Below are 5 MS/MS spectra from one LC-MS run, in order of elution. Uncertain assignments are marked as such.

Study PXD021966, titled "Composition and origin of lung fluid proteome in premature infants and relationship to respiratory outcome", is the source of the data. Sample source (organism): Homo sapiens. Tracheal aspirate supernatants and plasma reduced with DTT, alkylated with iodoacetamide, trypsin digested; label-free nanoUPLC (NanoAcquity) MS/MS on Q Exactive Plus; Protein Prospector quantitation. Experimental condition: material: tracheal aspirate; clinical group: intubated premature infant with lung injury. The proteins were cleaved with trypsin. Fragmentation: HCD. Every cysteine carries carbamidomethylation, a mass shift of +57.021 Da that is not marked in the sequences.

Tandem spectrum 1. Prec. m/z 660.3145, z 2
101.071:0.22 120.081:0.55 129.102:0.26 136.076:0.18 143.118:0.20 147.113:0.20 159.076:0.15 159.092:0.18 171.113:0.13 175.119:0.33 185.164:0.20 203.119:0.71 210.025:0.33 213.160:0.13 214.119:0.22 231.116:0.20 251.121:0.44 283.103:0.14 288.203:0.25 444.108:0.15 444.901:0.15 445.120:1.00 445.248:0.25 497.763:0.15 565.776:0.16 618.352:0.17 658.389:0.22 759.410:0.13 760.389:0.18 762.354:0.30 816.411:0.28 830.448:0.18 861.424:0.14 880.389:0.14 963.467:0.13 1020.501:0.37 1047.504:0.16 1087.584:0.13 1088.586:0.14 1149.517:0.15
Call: GNQGFNNNWLR
Assignment confidence: near certain
Bond coverage: 4 of 10
Identified fragments: 101.071 immonium Q, 120.081 immonium F, 159.092 immonium W, 175.119 y1, 283.103 b3-NH3, 288.203 y2, 816.411 y6, 1020.501 y8

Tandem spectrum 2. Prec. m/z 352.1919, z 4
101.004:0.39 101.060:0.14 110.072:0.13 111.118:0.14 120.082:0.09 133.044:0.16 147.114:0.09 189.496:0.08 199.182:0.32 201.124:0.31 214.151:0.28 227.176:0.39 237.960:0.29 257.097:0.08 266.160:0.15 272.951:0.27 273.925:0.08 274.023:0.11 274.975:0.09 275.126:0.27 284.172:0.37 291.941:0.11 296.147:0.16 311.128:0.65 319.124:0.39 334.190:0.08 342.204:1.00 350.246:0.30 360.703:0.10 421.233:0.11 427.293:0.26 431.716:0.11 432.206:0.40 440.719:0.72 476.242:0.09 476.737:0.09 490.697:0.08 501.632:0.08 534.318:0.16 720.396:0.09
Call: LLDIACWIHHK
Assignment confidence: near certain
Bond coverage: 9 of 10
Identified fragments: 110.072 immonium H, 133.044 immonium C(cam), 147.114 y1, 199.182 a2, 227.176 b2, 275.126 internal-HH, 284.172 y2, 342.204 b3, 360.703 y5 2+, 421.233 y3, 432.206 y6-NH3 2+, 440.719 y6 2+, 476.242 y7 2+, 534.318 y4, 720.396 y5

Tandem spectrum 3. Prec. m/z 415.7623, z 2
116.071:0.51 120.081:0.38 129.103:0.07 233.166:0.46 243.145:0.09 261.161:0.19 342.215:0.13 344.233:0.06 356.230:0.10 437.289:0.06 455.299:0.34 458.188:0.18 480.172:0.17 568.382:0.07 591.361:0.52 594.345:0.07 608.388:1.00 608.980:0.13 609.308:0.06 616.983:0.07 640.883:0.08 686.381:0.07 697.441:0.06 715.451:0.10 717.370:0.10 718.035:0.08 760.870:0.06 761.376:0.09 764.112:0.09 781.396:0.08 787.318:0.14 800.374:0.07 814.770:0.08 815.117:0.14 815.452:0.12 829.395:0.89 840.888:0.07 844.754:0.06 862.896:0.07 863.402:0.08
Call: not identified

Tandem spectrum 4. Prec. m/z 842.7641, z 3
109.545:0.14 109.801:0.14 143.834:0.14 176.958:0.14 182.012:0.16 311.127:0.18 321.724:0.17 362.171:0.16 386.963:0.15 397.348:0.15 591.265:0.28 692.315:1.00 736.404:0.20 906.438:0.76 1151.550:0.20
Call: LEPPWINVLQEDSVTLTCQGAR
Assignment confidence: toss-up
Identified fragments: 591.265 y5, 692.315 y6, 736.404 b6, 906.438 y8

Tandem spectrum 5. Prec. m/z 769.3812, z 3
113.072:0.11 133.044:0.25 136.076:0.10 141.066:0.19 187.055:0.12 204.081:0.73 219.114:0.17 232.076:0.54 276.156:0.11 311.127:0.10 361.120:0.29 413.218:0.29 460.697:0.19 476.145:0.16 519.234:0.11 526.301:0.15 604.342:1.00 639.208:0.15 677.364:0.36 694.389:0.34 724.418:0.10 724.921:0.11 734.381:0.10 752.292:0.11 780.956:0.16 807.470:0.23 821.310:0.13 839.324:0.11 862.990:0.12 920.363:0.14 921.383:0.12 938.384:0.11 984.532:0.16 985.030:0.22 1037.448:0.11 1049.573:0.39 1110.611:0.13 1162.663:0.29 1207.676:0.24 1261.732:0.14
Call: none found